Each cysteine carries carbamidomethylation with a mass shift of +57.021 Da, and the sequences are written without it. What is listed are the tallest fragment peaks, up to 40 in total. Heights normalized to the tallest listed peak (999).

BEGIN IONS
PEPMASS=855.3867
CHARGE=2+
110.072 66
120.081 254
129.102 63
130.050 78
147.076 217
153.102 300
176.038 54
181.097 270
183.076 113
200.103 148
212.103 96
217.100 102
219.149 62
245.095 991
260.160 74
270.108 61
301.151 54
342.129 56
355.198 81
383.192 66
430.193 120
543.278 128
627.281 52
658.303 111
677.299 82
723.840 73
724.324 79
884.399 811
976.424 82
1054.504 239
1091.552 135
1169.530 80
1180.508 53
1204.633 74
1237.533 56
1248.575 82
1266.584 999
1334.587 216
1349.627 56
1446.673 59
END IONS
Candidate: AQPM[Oxidation]PDGLPEDIED[Dehydrated]GK
Confidence in the match: 85%
Mods: oxidation on M4 and dehydration on D14
Chemical formula: C72H112N18O28S
Explained intensity: 65%
Protein match: Translation elongation factor 2 (LOC118265757, A0A9R0CZA2)
Organism: Spodoptera frugiperda
Precursor neutral mass: 1708.759 Da
Order not fixed by the main ion series: A1-Q2, P3-M4, G7-L8, P9-E10, D14-K16
Fragment matches: 129.102 -> y1-H2O, 183.076 -> b2-NH3, 200.103 -> b2, 217.100 -> internal PM[Oxidation]-CO, 245.095 -> internal PM[Oxidation], 270.108 -> internal PDG, 301.151 -> y3, 342.129 -> internal PED, 383.192 -> internal PDGL, 430.193 -> y4, 543.278 -> y5, 627.281 -> internal PM[Oxidation]PDGL, 658.303 -> y6, 884.399 -> y8, 1054.504 -> y10, 1169.530 -> y11, 1248.575 -> y12-H2O, 1266.584 -> y12, 1349.627 -> y13-CH4SO, 1446.673 -> y14-CH4SO

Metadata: Organisms in this study: Spodoptera frugiperda and Trichoplusia ni. Conditions of this sample: strain: Sf21; material: cells; extract: tryptic peptides, high pH reversed-phase prefractionated; method: MaxQuant Andromeda peak list, HCD FTMS. Proteins were cut into peptides with trypsin. Processing: isotope clusters collapsed and converted to charge 1; other peaks left as measured.